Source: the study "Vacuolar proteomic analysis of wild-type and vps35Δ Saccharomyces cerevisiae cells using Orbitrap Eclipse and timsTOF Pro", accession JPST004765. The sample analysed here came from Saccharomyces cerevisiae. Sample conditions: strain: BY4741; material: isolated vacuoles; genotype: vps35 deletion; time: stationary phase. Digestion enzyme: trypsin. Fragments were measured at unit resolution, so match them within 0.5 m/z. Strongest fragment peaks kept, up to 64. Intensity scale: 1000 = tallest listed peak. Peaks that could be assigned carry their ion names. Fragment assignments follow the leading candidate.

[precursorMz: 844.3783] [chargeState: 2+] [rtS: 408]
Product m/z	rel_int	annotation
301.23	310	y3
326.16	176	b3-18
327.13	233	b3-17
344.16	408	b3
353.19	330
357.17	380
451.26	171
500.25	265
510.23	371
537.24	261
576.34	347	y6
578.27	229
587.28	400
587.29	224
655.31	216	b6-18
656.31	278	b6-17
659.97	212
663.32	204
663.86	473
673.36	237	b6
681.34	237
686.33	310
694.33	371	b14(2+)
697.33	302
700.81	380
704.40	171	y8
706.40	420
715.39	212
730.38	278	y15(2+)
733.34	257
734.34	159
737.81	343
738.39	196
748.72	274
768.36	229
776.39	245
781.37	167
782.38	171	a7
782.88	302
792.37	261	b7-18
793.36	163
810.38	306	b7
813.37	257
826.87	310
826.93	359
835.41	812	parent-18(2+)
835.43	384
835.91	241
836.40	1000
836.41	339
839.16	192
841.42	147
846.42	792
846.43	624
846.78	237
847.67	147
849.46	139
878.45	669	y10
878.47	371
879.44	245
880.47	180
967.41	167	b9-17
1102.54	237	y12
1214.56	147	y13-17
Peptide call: NNDLESHSSGATSSPGK [99%]
Mods: none
Chemical formula: C66H106N22O30
Theoretical neutral mass: 1686.7445 Da
Precursor mass error: -1.5 ppm
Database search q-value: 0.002
Protein match: Spindle pole body assembly component MPS3 (MPS3, P47069)
Protein's organism: Saccharomyces cerevisiae
Measured neutral mass: 1686.742 Da